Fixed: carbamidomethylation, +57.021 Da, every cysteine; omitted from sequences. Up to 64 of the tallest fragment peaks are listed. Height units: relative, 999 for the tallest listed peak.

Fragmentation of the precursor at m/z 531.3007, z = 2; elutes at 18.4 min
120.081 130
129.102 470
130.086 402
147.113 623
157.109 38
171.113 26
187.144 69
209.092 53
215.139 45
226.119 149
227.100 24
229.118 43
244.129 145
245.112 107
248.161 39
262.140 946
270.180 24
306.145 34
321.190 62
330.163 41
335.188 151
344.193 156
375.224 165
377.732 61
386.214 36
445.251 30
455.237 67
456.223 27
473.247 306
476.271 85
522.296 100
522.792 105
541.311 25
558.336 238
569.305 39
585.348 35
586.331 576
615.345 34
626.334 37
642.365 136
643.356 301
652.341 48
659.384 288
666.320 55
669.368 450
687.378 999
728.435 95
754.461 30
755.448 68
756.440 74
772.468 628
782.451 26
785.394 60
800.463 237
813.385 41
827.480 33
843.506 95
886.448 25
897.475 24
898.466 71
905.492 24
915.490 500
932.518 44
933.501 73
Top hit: RAASSLTIDK
Probability correct: 99%
Molecular formula: C44H80N14O16
Cleavages seen: 7 of 9
Order not shown by the fragments: A2-S4
Peak annotations: 147.113 y1; 262.140 y2; 375.224 y3; 476.271 y4; 905.492 y9; 386.214 b4; 473.247 b5; 586.331 b6; 687.378 b7; 344.193 b7²⁺; 800.463 b8; 915.490 b9; 129.102 y1-H2O; 130.086 y1-NH3; 244.129 y2-H2O; 245.112 y2-NH3; 455.237 b5-H2O; 456.223 b5-NH3; 569.305 b6-NH3; 669.368 b7-H2O; 335.188 b7-H2O²⁺; 782.451 b8-H2O; 897.475 b9-H2O; 898.466 b9-NH3; 445.251 a5; 558.336 a6; 659.384 a7; 772.468 a8; 522.296 prec-H2O²⁺; 522.792 prec-NH3²⁺; 187.144 internal-LT-CO; 215.139 internal-LT; 229.118 internal-ID; 330.163 internal-TID

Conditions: The sample: run type: standard. Precursors were fragmented using HCD. These are synthetic peptides, not a digest.